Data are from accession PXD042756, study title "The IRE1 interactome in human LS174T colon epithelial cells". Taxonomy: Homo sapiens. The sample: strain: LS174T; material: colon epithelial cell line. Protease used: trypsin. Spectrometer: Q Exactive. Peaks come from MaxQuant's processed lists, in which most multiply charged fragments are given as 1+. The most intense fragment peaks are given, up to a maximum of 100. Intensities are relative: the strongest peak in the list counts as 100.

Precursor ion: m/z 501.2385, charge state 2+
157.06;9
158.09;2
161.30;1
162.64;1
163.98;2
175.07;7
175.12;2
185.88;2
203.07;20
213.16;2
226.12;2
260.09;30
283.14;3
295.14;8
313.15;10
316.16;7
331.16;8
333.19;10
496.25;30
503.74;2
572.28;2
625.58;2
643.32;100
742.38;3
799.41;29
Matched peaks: y5 643.32 | b3 260.09 | y4 496.25 | y7 799.41 | b2 203.07 | y3 333.19 | a2 175.07 | y3-NH3 316.16 | y6 742.38 | y1 175.12 | y1-NH3 158.09
Sequence: SDGVFYTGR
Estimated probability: 0.99
PTMs: none
Explained intensity: 82%
Cleavages seen: 6 of 8
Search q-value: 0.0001
Species: Homo sapiens
Cleavage: one end was not made by the enzyme
Residues whose order the peaks leave open: S1-D2, T7-G8